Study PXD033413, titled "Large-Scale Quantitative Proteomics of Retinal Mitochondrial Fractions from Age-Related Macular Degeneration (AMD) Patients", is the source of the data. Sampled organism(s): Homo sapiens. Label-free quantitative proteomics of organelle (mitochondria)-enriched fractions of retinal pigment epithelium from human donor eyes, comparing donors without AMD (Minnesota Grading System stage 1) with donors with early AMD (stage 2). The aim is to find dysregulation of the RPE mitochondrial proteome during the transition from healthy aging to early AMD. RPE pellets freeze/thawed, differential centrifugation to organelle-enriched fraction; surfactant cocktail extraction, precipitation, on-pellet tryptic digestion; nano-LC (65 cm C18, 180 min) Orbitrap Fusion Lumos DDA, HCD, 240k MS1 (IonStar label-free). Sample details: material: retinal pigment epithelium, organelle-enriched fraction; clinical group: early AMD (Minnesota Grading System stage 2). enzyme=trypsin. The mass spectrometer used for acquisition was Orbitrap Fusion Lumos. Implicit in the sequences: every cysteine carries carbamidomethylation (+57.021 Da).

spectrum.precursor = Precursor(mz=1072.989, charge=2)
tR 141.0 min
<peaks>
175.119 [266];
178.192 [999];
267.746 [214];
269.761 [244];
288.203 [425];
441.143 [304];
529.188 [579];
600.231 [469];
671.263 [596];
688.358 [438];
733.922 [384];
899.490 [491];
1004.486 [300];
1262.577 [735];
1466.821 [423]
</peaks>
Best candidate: [Formyl]-DQQEAALVDMVNDGVEDLR, possible, 40% or another sequence or form, possible, 60%
Neutral mass: 2143.963 Da
Peak annotations: 175.119 y1, 288.203 y2, 688.358 y6, 1262.577 y11, 529.188 b4, 600.231 b5, 671.263 b6